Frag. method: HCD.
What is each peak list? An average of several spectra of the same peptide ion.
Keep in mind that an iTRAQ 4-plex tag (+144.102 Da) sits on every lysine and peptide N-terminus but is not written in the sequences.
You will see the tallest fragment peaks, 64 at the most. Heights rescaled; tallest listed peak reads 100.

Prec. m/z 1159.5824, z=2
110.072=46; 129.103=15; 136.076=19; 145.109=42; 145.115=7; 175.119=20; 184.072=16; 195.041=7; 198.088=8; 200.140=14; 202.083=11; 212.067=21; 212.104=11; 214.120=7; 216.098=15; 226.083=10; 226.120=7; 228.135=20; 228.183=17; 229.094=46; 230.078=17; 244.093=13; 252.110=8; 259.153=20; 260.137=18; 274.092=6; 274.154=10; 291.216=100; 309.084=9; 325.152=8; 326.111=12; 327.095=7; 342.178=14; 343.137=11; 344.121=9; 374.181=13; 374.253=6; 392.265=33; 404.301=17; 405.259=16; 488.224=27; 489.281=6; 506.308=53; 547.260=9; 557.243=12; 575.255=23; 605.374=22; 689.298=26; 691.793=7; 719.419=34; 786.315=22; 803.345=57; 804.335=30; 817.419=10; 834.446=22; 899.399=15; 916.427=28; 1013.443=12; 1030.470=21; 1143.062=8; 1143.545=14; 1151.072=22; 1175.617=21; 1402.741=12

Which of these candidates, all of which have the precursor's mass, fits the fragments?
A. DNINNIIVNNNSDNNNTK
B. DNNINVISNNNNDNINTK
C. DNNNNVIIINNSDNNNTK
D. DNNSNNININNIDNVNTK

D. Counting the matched b and y ions gives 6 for A, 6 for B, 6 for C and 17 for D.

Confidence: 99%
What each peak is: 291.216 y1, 392.265 y2, 506.308 y3, 605.374 y4, 719.419 y5, 834.446 y6, 1175.617 y9, 1402.741 y11, 260.137 b1, 374.181 b2, 488.224 b3, 575.255 b4, 689.298 b5, 803.345 b6, 916.427 b7, 1030.470 b8, 1143.545 b9, 374.253 y2-18, 489.281 y3-17, 817.419 y6-17, 557.243 b4-18, 786.315 b6-17, 899.399 b7-17, 1013.443 b8-17, 547.260 a4, 1151.072 parent-17^2+, 184.072 int. NS-18, 198.088 int. NT-18, 200.140 int. NI-28, 202.083 int. NS, 214.120 int. NV, 216.098 int. NT, 228.135 int. NI, 229.094 int. NN, 230.078 int. DN, 342.178 int. NNI, 145.109 cleaved tag, 804.335 b6 M+1